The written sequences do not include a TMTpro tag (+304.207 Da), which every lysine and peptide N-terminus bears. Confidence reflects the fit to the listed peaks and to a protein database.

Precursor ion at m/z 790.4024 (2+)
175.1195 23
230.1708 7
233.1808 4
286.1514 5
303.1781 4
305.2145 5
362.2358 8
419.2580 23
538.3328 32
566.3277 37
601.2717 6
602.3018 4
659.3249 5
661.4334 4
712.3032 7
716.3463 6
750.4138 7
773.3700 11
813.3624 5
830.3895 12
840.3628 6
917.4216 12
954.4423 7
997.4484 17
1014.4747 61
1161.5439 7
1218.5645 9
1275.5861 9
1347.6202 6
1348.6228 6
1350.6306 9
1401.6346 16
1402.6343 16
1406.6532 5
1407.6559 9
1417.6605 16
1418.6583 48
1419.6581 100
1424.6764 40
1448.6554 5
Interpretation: GGFPSGGGGGGGQQR - 99%
Formula: C59[13C]7H103N21[15N]2O22
Precursor error: +5.0 ppm
Bond coverage: 11 of 14
Residues whose order the peaks leave open: G10-Q13
Peaks accounted for:
| m/z | ion |
|---|---|
| 175.12 | y1 |
| 303.18 | y2 |
| 602.30 | y6 |
| 659.32 | y7 |
| 716.35 | y8 |
| 773.37 | y9 |
| 830.39 | y10 |
| 917.42 | y11 |
| 1014.47 | y12 |
| 1161.54 | y13 |
| 1218.56 | y14 |
| 362.24 | b1 |
| 419.26 | b2 |
| 566.33 | b3 |
| 750.41 | b5 |
| 286.15 | y2-NH3 |
| 813.36 | y10-NH3 |
| 997.45 | y12-NH3 |
| 601.27 | y14-NH3^2 |
| 538.33 | a3 |
| 305.21 | tag ion |

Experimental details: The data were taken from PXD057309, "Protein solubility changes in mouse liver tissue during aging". Organism(s): Mus musculus. Experimental condition: run type: fraction series; material: liver; fraction: 31. Protein digestion was performed with trypsin. Data were collected with HCD fragmentation on Orbitrap Exploris 480.